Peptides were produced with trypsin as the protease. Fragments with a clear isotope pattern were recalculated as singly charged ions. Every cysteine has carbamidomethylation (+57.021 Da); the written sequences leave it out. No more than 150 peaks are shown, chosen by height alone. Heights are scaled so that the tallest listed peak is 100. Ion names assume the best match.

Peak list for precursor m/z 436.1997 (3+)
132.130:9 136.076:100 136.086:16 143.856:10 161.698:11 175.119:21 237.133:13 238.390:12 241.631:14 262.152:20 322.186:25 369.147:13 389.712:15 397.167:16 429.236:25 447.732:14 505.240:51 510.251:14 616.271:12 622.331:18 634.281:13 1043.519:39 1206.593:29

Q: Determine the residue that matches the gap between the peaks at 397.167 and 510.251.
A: With a residue mass of 113.084, leucine or isoleucine (L/I) matches the gap of 113.084.

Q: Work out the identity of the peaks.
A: 175.119: y1, 262.152: y2, 505.240: y4, 634.281: y5, 237.133: b2, 397.167: b3, 510.251: b4, 616.271: y5-H2O, 136.076: imm(Y)

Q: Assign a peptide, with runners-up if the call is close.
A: VHCLYENESR
Probability correct: 99%
Other possibilities: none in contention

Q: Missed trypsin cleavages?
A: No.

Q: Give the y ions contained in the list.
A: y1, y2, y4 and y5.